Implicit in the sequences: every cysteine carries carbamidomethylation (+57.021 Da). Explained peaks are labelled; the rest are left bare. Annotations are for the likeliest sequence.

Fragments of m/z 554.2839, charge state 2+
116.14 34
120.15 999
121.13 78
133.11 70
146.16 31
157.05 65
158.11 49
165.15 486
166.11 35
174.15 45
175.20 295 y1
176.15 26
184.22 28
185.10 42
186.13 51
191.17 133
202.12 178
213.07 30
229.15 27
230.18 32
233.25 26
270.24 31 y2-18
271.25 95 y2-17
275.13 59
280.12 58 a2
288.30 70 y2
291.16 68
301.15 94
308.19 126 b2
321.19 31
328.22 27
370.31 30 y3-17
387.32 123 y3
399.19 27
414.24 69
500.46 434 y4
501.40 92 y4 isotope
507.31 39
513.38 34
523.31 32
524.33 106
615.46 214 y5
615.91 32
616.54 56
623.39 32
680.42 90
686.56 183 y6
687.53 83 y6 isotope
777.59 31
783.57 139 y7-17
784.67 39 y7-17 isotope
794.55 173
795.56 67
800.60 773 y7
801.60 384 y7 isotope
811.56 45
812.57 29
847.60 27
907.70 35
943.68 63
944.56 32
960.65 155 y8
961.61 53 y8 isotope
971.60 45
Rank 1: FCNADIVIR
Assignment confidence: 0.99
Mods: only the fixed ones; Molecular formula: C48H78N14O14S; Precursor mass error: -0.9 ppm; Backbone bonds with an ion: 8 of 8; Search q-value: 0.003; Observed mass: 1106.553 Da; Termini: one end was not made by the enzyme; Residues whose order the peaks leave open: none

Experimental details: Peptides were produced with trypsin as the protease. The fragmentation method was HCD. The fragment scans are low resolution (about ±0.5 m/z).